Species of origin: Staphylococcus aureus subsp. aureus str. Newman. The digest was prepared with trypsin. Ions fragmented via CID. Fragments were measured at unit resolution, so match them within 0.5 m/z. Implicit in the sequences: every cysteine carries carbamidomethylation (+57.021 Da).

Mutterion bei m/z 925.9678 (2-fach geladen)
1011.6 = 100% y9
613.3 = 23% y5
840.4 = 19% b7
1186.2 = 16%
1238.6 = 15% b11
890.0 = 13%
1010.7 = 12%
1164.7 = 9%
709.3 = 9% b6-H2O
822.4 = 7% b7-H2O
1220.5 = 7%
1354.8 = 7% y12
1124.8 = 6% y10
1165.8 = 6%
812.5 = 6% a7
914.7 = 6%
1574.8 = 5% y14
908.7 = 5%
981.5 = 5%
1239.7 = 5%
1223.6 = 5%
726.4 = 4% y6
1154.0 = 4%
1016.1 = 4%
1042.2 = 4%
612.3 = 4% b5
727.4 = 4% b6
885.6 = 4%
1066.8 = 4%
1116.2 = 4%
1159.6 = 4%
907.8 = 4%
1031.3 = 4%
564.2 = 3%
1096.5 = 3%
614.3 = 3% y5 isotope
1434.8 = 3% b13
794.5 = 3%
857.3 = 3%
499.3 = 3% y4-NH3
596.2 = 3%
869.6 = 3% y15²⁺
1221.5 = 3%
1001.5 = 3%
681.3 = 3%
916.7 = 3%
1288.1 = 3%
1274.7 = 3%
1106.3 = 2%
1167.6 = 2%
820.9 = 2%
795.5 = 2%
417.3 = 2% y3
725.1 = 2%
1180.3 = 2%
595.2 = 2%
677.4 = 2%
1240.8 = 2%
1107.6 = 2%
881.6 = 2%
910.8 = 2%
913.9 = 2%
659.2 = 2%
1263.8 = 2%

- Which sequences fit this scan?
  IYGYDDIPSTLPVFDK[Label:13C(6)15N(2)]
ID confidence: 0.99
Lower-ranked matches: none

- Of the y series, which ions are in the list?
  y3, y5, y6, y9, y10, y12, y14 and y15.